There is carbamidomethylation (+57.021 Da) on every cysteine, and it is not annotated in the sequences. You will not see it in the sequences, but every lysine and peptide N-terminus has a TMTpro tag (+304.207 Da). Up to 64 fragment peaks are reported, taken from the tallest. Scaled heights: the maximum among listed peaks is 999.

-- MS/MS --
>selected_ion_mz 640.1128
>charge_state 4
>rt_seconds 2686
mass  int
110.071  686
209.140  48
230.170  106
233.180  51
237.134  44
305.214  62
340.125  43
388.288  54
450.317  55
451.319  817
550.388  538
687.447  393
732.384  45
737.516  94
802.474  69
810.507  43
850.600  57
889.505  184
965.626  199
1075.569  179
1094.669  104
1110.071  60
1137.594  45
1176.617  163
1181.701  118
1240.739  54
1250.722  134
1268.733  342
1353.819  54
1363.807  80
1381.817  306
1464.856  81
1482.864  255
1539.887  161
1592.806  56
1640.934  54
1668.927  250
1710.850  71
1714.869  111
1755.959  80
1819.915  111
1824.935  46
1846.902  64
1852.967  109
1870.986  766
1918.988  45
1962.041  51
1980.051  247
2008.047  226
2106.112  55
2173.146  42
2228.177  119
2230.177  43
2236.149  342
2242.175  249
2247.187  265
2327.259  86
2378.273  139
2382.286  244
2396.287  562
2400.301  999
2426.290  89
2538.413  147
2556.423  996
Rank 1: KIDESSLTGESDHVK - secure
Modifications: only the fixed ones; Formula: C92[13C]21H188N22[15N]6O37; Calculated monoisotopic mass: 2556.4217 Da; Precursor mass error: +0.2 ppm; Matched intensity: 57%; Cleavages seen: 14 of 14; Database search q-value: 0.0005; Observed mass: 2556.422 Da; Specificity: one end was not made by the enzyme; Order not fixed by the main ion series: none
Ions assigned: H immonium 110.071, int HV-28 209.140, int HV 237.134, whole tag 305.214, int SDH 340.125, y1 451.319, y2 550.388, y3 687.447, y11(2+) 732.384, b1 737.516, y4 802.474, b2 850.600, y5 889.505, b3 965.626, y7 1075.569, b4 1094.669, y8 1176.617, b5 1181.701, a6 1240.739, b6-18 1250.722, b6 1268.733, a7 1353.819, b7-18 1363.807, b7 1381.817, b8-18 1464.856, b8 1482.864, b9 1539.887, y12 1592.806, a10 1640.934, b10 1668.927, b11 1755.959, b12-18 1852.967, b12 1870.986, a13 1980.051, b13 2008.047

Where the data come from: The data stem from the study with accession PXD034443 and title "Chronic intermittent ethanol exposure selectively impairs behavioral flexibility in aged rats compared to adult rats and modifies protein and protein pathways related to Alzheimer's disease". The sample comes from Rattus norvegicus. Recorded for this sample: material: hippocampus; time: young adult (8 weeks old at start); tmt mix: ethanol gavage and water gavage rats; fraction: 24. Peptides were generated by digestion with trypsin. Data were collected on Q Exactive HF.